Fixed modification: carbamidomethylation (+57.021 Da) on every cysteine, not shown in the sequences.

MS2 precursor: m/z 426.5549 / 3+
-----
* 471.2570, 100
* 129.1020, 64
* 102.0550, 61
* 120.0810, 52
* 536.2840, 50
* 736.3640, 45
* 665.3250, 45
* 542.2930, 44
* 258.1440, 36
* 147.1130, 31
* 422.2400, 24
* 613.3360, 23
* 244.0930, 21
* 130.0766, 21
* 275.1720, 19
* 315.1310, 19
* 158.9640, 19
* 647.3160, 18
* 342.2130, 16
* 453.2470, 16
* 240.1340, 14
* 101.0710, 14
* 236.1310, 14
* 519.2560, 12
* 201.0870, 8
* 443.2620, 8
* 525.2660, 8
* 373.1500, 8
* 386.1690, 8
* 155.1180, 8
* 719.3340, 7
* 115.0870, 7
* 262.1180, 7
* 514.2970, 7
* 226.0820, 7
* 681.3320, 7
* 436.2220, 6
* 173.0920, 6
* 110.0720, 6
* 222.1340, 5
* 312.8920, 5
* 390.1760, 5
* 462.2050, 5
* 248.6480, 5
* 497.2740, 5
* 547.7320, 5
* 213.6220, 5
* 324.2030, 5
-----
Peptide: KVNEAAENFQK
Probability correct: 0.99
PTMs: none
Precursor mass error: +1.3 ppm
Intensity explained: 86%
Cleavages seen: 8 of 10
Peak labels: 471.2570 = b4 | 129.1020 = y1-H2O | 102.0550 = E immonium | 120.0810 = F immonium | 536.2840 = y4 | 736.3640 = y6 | 665.3250 = y5 | 542.2930 = b5 | 258.1440 = y2-NH3 | 147.1130 = y1 | 422.2400 = y3 | 613.3360 = b6 | 244.0930 = internal NE | 275.1720 = y2 | 315.1310 = internal NEA | 647.3160 = y5-H2O | 342.2130 = b3 | 453.2470 = b4-H2O | 101.0710 = Q immonium | 236.1310 = b4(2+) | 519.2560 = y4-NH3 | 201.0870 = internal EA | 443.2620 = a4 | 525.2660 = b5-NH3 | 386.1690 = internal NEAA | 719.3340 = y6-NH3 | 262.1180 = internal NF | 514.2970 = a5 | 226.0820 = internal NE-H2O | 173.0920 = internal EA-CO | 390.1760 = internal NFQ | 324.2030 = b3-H2O

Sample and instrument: The sample originates from Xenopus laevis. Cleaved with trypsin. Acquired on Q Exactive.